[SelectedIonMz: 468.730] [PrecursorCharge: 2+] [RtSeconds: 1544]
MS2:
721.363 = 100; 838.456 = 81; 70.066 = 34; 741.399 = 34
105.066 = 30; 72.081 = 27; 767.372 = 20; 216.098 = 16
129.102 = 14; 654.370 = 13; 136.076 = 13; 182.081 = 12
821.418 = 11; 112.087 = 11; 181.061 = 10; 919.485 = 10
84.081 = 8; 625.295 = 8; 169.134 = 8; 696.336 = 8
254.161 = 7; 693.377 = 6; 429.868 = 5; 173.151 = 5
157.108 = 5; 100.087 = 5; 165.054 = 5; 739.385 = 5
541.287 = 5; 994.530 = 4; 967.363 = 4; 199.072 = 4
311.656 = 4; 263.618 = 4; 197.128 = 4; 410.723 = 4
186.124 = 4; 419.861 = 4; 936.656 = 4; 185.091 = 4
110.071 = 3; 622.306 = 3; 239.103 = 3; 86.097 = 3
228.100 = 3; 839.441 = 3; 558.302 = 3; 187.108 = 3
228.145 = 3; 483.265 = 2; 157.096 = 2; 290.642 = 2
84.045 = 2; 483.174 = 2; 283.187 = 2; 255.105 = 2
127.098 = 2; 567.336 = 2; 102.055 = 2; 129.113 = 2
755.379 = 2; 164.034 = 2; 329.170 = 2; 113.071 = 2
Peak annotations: 721.363 y7 | 70.066 Imm-P | 216.098 b2 | 136.076 Imm-Y | 182.081 y1 | 112.087 Imm-R-NH3 | 199.072 b2-NH3 | 239.103 y2 | 483.265 int(PRAGT) | 290.642 b6-NH3 2+ | 84.045 Imm-Q-NH3 | 129.113 Imm-R | 755.379 b8
Rank 1: SQPRAGTGY
How sure: fairly confident
Also possible: none close
Modifications: none
Calculated mass: 935.4461 Da
Intensity explained: 33%
Backbone bonds with an ion: 3 of 8
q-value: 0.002
Species: Homo sapiens
Neutral mass: 935.445 Da

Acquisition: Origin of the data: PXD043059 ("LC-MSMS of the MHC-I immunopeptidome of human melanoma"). Organism of origin: Homo sapiens. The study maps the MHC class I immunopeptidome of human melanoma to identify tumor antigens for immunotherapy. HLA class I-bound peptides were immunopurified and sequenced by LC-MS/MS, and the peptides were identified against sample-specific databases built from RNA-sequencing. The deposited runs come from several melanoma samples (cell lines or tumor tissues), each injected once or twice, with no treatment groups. Sample details: extract: MHC class I immunoprecipitated peptides. Which protease was used? None; the peptides were measured undigested. The peptides were measured on orbitrap.